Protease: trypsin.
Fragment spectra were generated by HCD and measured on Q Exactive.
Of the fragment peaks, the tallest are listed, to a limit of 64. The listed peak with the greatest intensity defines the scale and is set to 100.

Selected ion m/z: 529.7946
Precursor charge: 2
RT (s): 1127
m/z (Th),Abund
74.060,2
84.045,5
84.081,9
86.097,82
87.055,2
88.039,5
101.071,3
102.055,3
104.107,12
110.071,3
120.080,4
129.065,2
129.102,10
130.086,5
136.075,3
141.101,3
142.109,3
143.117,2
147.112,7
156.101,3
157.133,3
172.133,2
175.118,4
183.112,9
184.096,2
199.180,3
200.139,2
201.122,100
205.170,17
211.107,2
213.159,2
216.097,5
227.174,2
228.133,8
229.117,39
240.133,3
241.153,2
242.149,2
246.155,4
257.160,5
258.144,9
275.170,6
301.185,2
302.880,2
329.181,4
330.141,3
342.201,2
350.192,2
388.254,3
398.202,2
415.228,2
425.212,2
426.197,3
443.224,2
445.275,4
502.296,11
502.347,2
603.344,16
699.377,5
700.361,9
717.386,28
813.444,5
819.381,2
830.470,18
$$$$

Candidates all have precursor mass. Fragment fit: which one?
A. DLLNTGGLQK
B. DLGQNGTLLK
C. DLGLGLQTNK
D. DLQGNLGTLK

Best fit: A

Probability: 99%
Fragment ions: 74.060 imm(T) | 84.045 imm(Q-NH3) | 84.081 imm(K-NH3) | 86.097 imm(L/I) | 87.055 imm(N) | 88.039 a1 | 101.071 imm(Q) | 129.102 y1-H2O | 130.086 y1-NH3 | 147.112 y1 | 199.180 internal-LL-CO | 200.139 internal-LN-CO | 201.122 a2 | 211.107 b2-H2O | 216.097 internal-NT | 227.174 internal-LL | 228.133 internal-LN | 229.117 b2 | 242.149 internal-LQ | 257.160 y2-H2O | 258.144 y2-NH3 | 275.170 y2 | 329.181 internal-LNT | 330.141 internal-NTGG | 342.201 b3 | 350.192 y7-H2O²⁺ | 388.254 y3 | 445.275 y4 | 502.296 y5 | 603.344 y6 | 699.377 y7-H2O | 700.361 y7-NH3 | 717.386 y7 | 813.444 y8-NH3 | 830.470 y8